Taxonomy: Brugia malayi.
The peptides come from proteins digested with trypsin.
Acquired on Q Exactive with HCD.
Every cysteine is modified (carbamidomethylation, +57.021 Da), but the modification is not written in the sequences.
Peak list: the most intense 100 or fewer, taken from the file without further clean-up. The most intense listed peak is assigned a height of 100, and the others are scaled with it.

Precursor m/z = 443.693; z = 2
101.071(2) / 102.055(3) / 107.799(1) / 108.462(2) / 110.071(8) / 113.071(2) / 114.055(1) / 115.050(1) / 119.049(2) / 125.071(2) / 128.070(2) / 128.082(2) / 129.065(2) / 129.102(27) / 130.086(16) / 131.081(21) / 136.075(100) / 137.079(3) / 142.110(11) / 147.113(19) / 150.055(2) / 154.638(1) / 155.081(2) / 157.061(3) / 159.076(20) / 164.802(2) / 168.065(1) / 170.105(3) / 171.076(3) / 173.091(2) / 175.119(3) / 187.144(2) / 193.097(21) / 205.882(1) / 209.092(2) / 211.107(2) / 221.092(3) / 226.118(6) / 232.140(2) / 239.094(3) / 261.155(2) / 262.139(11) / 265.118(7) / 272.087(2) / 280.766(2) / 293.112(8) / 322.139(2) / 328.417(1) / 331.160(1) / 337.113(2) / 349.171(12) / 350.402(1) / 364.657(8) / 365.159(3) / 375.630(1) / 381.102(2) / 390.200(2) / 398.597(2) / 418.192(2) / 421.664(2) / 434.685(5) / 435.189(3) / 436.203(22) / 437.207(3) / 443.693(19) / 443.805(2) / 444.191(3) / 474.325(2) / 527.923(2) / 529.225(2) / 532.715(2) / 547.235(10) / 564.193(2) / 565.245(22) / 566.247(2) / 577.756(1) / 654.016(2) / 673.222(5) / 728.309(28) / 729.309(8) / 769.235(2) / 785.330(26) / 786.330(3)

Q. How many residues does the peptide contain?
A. Residues: 8.

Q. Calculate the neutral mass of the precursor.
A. The neutral mass is 885.371 Da, from (m/z − 1.00728) × 2.

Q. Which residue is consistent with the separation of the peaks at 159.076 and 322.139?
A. The residue mass of tyrosine (Y) is 163.063, which matches the gap of 163.063.

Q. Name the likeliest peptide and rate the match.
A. {"TGYESSDK": 0.99}

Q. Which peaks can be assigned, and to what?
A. 102.055 (imm E), 129.102 (y1-H2O), 130.086 (y1-NH3), 131.081 (a2), 136.075 (imm Y), 137.079 (imm Y 13C), 147.113 (y1), 159.076 (b2), 193.097 (int(GY-CO)), 221.092 (int(GY)), 262.139 (y2), 265.118 (int(YE-CO)), 293.112 (int(YE)), 322.139 (b3), 331.160 (y3-H2O), 349.171 (y3), 364.657 (y6++), 365.159 (y6++ 13C), 418.192 (y4-H2O), 434.685 (parent-H2O++), 435.189 (parent-H2O++ 13C), 436.203 (y4), 437.207 (y4 13C), 443.693 (parent++), 444.191 (parent++ 13C), 547.235 (y5-H2O), 565.245 (y5), 566.247 (y5 13C), 728.309 (y6), 729.309 (y6 13C), 785.330 (y7), 786.330 (y7 13C)

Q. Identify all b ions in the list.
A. b2 and b3.

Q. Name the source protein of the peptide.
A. Bm8157, isoform d (Bm8157, A0A1P6CDW2), residues 389 to 396.

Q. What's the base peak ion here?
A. m/z 136.075 is due to imm Y, that is, the immonium ion of tyrosine.

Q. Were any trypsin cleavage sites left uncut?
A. No, none.